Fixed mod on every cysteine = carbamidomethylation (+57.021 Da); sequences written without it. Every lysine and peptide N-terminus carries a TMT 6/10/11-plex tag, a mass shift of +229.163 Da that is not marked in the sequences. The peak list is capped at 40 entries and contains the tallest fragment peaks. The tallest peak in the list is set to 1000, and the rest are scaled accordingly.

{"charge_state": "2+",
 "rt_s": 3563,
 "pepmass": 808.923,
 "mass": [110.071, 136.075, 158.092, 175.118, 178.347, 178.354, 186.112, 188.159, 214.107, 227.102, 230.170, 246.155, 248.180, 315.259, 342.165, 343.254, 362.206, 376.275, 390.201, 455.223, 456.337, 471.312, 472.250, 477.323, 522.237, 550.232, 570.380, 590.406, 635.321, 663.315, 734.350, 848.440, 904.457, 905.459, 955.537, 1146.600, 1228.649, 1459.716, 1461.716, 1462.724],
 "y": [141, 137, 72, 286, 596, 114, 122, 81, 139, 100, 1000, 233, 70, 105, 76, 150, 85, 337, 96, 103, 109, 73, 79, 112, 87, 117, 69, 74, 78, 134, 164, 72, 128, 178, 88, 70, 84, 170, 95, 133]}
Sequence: CCLALGLQPEAR [99%]
Monoisotopic mass: 1615.8377 Da
Share of listed intensity explained: 43%
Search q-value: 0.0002
Source protein: 3'-5' exoribonuclease HELZ2 (HELZ2, Q9BYK8)
Position in protein: 700-711
Protein's organism: Homo sapiens
Neutral mass: 1615.831 Da
Stretches of unproven order: L5-G6, L7-Q8, P9-E10
Fragment ions: [(230.170, "tag ion"), (175.118, "y1"), (246.155, "y2"), (734.350, "b4"), (663.315, "b3"), (904.457, "b6"), (550.232, "b2"), (455.223, "y4-NH3"), (390.201, "b1"), (522.237, "a2"), (362.206, "a1"), (472.250, "y4"), (635.321, "a3"), (158.092, "y1-NH3")]

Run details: The study's record names Homo sapiens and Mus musculus. Sample conditions: material: patient-derived xenograft tumor; clinical group: ER-positive breast cancer; fraction: 05. Proteins were proteolysed with trypsin. MS2 spectra: HCD, acquired on LTQ Orbitrap.